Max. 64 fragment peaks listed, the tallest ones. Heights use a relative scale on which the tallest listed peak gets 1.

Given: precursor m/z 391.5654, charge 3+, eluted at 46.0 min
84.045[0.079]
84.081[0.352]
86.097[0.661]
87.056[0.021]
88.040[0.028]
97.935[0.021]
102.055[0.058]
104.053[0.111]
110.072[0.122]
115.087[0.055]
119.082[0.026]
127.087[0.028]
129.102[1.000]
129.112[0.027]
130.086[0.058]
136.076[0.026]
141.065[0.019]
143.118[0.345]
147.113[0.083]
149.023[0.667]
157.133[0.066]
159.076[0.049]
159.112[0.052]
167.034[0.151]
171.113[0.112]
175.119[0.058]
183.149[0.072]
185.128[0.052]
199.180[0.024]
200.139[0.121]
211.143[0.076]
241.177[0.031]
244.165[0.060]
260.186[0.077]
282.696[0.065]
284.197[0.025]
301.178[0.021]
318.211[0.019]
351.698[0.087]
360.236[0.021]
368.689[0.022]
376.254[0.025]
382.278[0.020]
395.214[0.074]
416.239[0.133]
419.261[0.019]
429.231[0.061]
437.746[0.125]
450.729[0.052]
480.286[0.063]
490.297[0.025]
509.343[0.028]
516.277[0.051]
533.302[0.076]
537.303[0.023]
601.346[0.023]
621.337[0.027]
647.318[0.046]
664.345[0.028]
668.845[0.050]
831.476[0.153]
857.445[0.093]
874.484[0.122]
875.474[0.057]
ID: VAKPLMNTK[+43.0058]K - probable
PTMs: carbamylation on K9
Mass error: -0.3 ppm
From protein: Vitellogenin (NEMVEDRAFT_v1g205229, A7S177)
Residues: 346-355
Precursor neutral mass: 1171.674 Da
Assigned peaks: y1-H2O = 129.102; L/I immonium = 86.097; K-NH3 immonium = 84.081; a2 = 143.118; y7(2+) = 437.746; y7 = 874.484; b2 = 171.113; M immonium = 104.053; y7-NH3 = 857.445; y1 = 147.113; y4 = 533.302; y7-NH3(2+) = 429.231; y1-NH3 = 130.086; y4-NH3 = 516.277; y5-NH3 = 647.318; b5 = 509.343; y5 = 664.345; y9(2+) = 537.303; N immonium = 87.056; y2 = 318.211; y3 = 419.261

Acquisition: Sample organism: Nematostella vectensis. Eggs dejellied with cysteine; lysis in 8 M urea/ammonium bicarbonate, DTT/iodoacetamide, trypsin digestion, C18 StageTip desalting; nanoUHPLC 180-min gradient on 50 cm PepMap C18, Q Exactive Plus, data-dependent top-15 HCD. Protease for the digest: trypsin. Fragmentation = HCD.